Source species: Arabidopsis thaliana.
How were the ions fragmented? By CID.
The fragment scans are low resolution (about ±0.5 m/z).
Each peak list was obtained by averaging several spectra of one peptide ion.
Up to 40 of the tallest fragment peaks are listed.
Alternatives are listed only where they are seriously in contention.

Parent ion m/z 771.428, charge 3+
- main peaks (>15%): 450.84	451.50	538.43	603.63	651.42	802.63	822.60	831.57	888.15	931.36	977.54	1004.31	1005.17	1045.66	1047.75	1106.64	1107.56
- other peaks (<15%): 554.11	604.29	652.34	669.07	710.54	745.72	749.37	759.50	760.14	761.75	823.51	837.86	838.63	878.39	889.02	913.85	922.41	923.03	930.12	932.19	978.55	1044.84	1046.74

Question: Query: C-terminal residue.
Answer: K, that is, lysine.

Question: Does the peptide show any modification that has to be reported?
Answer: Yes - an iTRAQ 8-plex tag on the N-terminus and an iTRAQ 8-plex tag on K15.

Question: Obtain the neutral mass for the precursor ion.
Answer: 2311.262 Da. Working: subtract the proton mass 1.00728 from the m/z, then multiply by 3.

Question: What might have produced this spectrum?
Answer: {"[+304.2054]-TTELEVEPDETILSK[+304.2054]": 0.99}

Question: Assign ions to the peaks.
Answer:
822.60  b(12)-H2O++
888.15  b(13)++
651.42  y(3)
451.50  y(1)
977.54  b(6)
1106.64  b(7)
538.43  y(2)
931.36  b(14)++
831.57  b(12)++
1107.56  b(7) isotope
652.34  y(3) isotope
604.29  y(8)++
978.55  b(6) isotope
878.39  b(5)
922.41  b(14)-H2O++
554.11  b(7)++
749.37  b(4)

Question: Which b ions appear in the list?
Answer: b4, b5, b6, b7, b12, b13 and b14.

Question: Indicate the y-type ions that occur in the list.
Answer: y1, y2, y3 and y8.

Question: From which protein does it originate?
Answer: Ferredoxin C 1, chloroplastic (FDC1, O23344), residues 63 to 77.